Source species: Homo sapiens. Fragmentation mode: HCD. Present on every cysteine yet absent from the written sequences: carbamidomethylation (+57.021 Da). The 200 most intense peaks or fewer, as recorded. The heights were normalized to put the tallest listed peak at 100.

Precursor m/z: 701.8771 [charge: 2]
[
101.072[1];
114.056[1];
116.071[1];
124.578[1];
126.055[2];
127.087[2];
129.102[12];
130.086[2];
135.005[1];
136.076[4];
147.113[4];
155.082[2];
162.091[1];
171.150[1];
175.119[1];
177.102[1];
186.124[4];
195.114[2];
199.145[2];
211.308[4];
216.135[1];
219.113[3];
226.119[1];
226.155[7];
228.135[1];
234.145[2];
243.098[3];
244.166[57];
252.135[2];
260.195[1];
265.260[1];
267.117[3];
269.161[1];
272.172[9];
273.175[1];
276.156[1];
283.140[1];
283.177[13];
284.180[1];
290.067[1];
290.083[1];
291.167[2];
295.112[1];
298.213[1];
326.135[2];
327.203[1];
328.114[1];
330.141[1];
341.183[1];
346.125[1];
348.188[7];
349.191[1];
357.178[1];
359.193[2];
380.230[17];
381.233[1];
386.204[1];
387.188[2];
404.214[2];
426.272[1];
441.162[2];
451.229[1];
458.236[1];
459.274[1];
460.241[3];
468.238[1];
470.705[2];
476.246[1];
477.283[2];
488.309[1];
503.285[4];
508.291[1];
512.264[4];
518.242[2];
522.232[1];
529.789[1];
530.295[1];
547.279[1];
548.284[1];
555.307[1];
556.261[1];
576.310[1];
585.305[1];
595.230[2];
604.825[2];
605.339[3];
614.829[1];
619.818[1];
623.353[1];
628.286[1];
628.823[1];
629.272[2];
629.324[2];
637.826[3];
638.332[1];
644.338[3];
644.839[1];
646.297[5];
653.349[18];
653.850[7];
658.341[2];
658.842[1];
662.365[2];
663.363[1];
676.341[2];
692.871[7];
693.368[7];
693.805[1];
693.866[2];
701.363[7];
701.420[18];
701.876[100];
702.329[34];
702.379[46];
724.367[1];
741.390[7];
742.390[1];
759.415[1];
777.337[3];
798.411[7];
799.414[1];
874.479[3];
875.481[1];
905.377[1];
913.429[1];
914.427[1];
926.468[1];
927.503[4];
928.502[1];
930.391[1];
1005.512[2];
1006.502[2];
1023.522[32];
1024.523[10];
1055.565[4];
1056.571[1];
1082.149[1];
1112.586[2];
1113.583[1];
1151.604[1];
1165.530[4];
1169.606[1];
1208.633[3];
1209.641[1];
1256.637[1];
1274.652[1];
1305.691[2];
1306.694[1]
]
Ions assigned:
701.876 prec^2+
702.379 prec^2+ iso1
1023.522 y11
653.349 y14^2+
380.230 b4
283.177 internal PGK
129.102 y1-18
1024.523 y11 iso1
653.850 y14^2+ iso1
693.368 prec-17^2+
348.188 y4
798.411 y9
692.871 prec-18^2+
226.155 internal KP
741.390 y8
147.113 y1
1055.565 b11
512.264 y11^2+
186.124 internal GK
927.503 b10
1208.633 y13
605.339 b6
644.338 y7
155.082 internal PG
130.086 y1-17
662.365 b7
1006.502 y11-17
291.167 y3
1112.586 b12
1005.512 y11-18
234.145 y2
477.283 b5
1305.691 y14
604.825 y13^2+
195.114 b2
252.135 b3
127.087 internal PG-28
693.866 prec-17^2+ iso1
1256.637 b14
799.414 y9 iso1
381.233 b4 iso1
1169.606 b13
476.246 y5
226.119 internal PQ
928.502 b10 iso1
742.390 y8 iso1
284.180 internal PGK iso1
1209.641 y13 iso1
1113.583 b12 iso1
1056.571 b11 iso1
451.229 internal PPAQG
724.367 y8-17
576.310 y12^2+
548.284 b12-17^2+
619.818 b14-18^2+
628.823 b14^2+
458.236 y5-18
101.072 immonium Q
508.291 internal PGKPQ
216.135 y2-18
926.468 y10
177.102 b2-18
1306.694 y14 iso1
663.363 b7 iso1
349.191 y4 iso1
547.279 y6
759.415 b8
585.305 b13^2+
330.141 internal QGGS
459.274 b5-18
283.140 internal PQG
Candidates:
1. PPGKPQGPPAQGGSK (prob. 0.99)
Chemical formula: C61H99N19O19; Monoisotopic mass: 1401.7365 Da; Source protein: Basic salivary proline-rich protein 1 (PRB1, P04280); Residues: 317-331; Species: Homo sapiens; Precursor neutral mass: 1401.740 Da; Order not fixed by the main ion series: none